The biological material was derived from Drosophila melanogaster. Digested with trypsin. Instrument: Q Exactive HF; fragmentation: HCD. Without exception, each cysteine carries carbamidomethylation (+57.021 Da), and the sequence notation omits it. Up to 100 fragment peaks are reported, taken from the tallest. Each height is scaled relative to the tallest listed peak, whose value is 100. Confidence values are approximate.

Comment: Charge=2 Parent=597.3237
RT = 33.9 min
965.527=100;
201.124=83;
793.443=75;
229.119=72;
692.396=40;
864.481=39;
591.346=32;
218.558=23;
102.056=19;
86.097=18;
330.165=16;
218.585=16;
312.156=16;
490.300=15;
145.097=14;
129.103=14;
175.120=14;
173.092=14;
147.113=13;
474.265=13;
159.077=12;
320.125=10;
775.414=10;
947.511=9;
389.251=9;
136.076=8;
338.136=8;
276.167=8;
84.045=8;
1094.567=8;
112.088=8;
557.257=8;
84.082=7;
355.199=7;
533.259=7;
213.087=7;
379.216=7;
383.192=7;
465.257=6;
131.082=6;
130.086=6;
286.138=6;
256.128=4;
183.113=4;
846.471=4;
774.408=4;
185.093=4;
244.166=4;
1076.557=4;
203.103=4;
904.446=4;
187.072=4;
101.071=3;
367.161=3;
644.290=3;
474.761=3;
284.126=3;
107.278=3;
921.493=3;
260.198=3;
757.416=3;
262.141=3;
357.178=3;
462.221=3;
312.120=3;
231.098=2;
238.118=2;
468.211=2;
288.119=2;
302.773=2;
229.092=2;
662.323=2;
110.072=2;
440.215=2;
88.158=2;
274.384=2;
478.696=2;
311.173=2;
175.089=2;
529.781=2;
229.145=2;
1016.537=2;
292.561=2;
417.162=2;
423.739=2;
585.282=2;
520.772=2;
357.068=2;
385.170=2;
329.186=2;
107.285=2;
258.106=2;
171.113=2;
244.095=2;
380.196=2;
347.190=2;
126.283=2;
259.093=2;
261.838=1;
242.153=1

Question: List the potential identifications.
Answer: VETATTTTITR
Probability correct: 0.99

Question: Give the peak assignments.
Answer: 175.120 -> y1 +R; 276.167 -> y2 +T; 389.251 -> y3 +I; 490.300 -> y4 +T; 591.346 -> y5 +T; 692.396 -> y6 +T; 793.443 -> y7 +T; 864.481 -> y8 +A; 965.527 -> y9 +T; 1094.567 -> y10 +E; 229.119 -> b2 +VE; 330.165 -> b3 +T; 846.471 -> y8-H2O; 423.739 -> y8-H2O 2+; 947.511 -> y9-H2O; 474.265 -> y9-H2O 2+; 474.761 -> y9-NH3 2+; 1076.557 -> y10-H2O; 312.156 -> b3-H2O; 383.192 -> b4-H2O; 585.282 -> b6-H2O; 201.124 -> a2; 145.097 -> int TA-CO; 173.092 -> int TA; 185.093 -> int TT-H2O; 203.103 -> int TT; 213.087 -> int ET-H2O; 231.098 -> int ET; 84.045 -> immonium E-H2O; 86.097 -> immonium L/I; 102.056 -> immonium E; 112.088 -> immonium R-NH3
Probable second peptide in the scan: TGEELQAAEDK (2+), giving 147.113 -> y1; 159.077 -> b2; 262.141 -> y2; 288.119 -> b3; 417.162 -> b4; 462.221 -> y4; 533.259 -> y5